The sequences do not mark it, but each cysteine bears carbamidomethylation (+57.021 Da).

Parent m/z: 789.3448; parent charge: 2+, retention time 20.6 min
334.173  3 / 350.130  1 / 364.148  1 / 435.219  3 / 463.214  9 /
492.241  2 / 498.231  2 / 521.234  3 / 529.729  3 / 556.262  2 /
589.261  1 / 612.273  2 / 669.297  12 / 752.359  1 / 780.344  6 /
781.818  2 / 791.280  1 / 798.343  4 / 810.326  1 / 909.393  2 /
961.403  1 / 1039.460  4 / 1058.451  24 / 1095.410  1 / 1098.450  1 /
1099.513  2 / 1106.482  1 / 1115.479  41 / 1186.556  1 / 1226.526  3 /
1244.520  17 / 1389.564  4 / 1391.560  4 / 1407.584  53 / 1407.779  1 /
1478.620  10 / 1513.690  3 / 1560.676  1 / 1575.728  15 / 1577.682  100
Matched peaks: 498.231 [y4+], 612.273 [y5+ +N], 669.297 [y6+ +G], 798.343 [y7+ +E], 961.403 [y8+ +Y], 1058.451 [y9+ +P], 529.729 [y9++], 1115.479 [y10+ +G], 1244.520 [y11+ +E], 1407.584 [y12+ +Y], 1478.620 [y13+ +A], 334.173 [b3+ +VAY], 463.214 [b4+ +E], 780.344 [b7+ +GPY], 909.393 [b8+ +E], 1098.450 [y10-NH3+], 1226.526 [y11-H2O+], 1389.564 [y12-H2O+], 435.219 [a4+], 752.359 [a7+], 1577.682 [p+], 350.130 [internal YEG], 364.148 [internal AYE]
Possible peptides:
1. VAYEGPYEGNGM(+15.99)FK: firm
Molecular formula: C71H100N16O23S
Monoisotopic mass: 1576.6868 Da
Intensity explained: 87%
Bonds covered: 10 of 13
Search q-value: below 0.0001
Protein's organism: Periconia digitata
Residues whose order the peaks leave open: G11-K14

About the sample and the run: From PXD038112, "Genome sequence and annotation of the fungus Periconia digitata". In terms of species, the sample is from Periconia digitata. Experimental condition: strain: Y3 (CNCM I-4278); material: mycelium. Digestion: trypsin. Analysis was carried out on timsTOF Pro.